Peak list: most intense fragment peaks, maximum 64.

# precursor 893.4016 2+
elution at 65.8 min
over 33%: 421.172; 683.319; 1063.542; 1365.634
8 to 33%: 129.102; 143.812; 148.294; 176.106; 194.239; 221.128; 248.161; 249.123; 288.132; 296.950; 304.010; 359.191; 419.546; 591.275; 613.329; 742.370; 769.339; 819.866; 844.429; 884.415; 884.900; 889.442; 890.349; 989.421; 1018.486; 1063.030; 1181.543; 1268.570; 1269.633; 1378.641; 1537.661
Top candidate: FTGDPSYEFEHVETK - 99%
PTMs: none
Error: -0.4 ppm
Explained intensity: 65%
Backbone bonds with an ion: 10 of 14
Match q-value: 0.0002
Observed mass: 1784.789 Da
Order not shown by the fragments: G3-D4, H11-E13, T14-K15
Peak labels: 248.161 y2, 613.329 y5, 742.370 y6, 889.442 y7, 1018.486 y8, 1181.543 y9, 591.275 y9^2, 1268.570 y10, 1365.634 y11, 683.319 y11^2, 1537.661 y13, 769.339 y13^2, 819.866 y14^2, 249.123 b2, 421.172 b4, 129.102 y1-H2O, 359.191 y3-H2O, 288.132 b3-H2O, 221.128 a2

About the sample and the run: Proteins were cut into peptides with trypsin. Which instrument and fragmentation? Q Exactive HF and HCD.